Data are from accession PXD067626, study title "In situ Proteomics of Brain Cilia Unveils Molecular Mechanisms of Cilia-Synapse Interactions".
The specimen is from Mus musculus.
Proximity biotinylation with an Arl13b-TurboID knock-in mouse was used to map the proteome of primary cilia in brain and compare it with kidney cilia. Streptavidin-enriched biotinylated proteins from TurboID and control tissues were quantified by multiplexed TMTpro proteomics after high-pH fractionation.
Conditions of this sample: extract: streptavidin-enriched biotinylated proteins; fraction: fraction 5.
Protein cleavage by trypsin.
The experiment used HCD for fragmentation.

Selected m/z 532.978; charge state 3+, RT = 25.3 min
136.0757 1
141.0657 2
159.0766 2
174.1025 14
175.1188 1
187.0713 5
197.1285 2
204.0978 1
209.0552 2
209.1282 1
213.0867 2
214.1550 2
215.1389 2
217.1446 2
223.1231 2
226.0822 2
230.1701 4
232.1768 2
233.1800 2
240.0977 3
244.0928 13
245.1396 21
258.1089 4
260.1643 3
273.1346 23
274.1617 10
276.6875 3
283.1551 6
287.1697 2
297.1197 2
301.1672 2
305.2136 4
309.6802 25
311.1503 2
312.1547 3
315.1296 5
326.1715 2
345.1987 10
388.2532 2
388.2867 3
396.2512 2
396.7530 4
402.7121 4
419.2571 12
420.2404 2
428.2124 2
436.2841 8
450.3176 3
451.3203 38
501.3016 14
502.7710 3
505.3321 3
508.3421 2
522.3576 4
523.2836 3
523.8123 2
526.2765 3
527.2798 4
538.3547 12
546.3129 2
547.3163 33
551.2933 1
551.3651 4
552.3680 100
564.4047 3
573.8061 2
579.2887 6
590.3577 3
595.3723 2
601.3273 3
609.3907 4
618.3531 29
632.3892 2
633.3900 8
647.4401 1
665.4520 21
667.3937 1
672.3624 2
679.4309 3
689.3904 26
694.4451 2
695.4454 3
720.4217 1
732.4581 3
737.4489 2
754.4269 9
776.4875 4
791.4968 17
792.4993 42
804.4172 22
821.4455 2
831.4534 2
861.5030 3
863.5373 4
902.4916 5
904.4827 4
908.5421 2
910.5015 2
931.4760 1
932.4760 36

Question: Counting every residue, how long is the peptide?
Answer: The peptide is 9 residues long.

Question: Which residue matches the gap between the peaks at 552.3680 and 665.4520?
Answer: That is a gap of 113.0840, so it matches leucine or isoleucine (L/I) (residue mass 113.0841).

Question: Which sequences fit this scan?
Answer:
* (tmtpro)-NQAADQITK(tmtpro) (confidence 99%)

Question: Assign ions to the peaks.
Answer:
159.08 int AD-CO
187.07 int AD
197.13 int IT-H2O
215.14 int IT
244.09 int DQ
258.11 int AAD
276.69 y2^2+
305.21 intact tag
315.13 int ADQ
388.25 y4-H2O^2+
419.26 b1
428.21 int ADQI
451.32 y1
547.32 b2
552.37 y2
590.36 a3
601.33 b3-NH3
618.35 b3
647.44 y3-H2O
665.45 y3
672.36 b4-NH3
689.39 b4
776.49 y4-NH3
804.42 b5
904.48 a6
908.54 y5
932.48 b6